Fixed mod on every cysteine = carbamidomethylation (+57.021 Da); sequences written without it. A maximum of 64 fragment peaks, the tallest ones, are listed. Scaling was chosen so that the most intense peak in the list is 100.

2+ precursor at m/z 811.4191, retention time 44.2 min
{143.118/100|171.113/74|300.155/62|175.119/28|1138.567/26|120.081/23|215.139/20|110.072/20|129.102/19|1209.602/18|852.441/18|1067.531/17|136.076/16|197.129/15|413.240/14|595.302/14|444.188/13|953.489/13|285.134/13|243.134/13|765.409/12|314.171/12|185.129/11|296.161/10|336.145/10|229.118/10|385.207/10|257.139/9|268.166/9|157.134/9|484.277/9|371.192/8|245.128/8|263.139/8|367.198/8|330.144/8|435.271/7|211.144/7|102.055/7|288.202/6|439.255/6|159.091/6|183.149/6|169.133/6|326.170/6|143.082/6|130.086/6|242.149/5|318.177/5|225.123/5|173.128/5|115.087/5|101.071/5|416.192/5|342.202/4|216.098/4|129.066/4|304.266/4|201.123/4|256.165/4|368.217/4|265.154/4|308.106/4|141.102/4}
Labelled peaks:
y1: 175.119
y2: 288.202
y3: 435.271
y4: 595.302
y6: 765.409
y7: 852.441
y8: 953.489
y9: 1067.531
y10: 1138.567
y11: 1209.602
b2: 171.113
b3: 300.155
b4: 413.240
b5: 484.277
a2: 143.118
internal-AA-CO: 115.087
internal-AA: 143.082
internal-LA-CO: 157.134
internal-LA: 185.129
internal-VE-CO: 201.123
internal-EL-CO: 215.139
internal-NT: 216.098
internal-EL-H2O: 225.123
internal-VE: 229.118
internal-EL: 243.134
internal-LAA: 256.165
internal-ELA-H2O: 296.161
internal-CF: 308.106
internal-ELA: 314.171
internal-VEL: 342.202
internal-ELAA: 385.207
immonium E: 102.055
immonium F: 120.081
Call: AVELAANTSGICFIR (99%)
Modifications: only the fixed ones | Molecular formula: C70H116N20O22S | Monoisotopic mass: 1620.8294 Da | Precursor mass error: -3.5 ppm | Explained intensity: 70% | Cleavages seen: 12 of 14 | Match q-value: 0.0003 | Observed mass: 1620.824 Da | Residues the ladder does not order: A1-V2, G10-I11

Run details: The sample was taken from Macrostomum lignano. Experimental condition: strain: DV1. enzyme=trypsin. Instrument and fragmentation method: Q Exactive, HCD.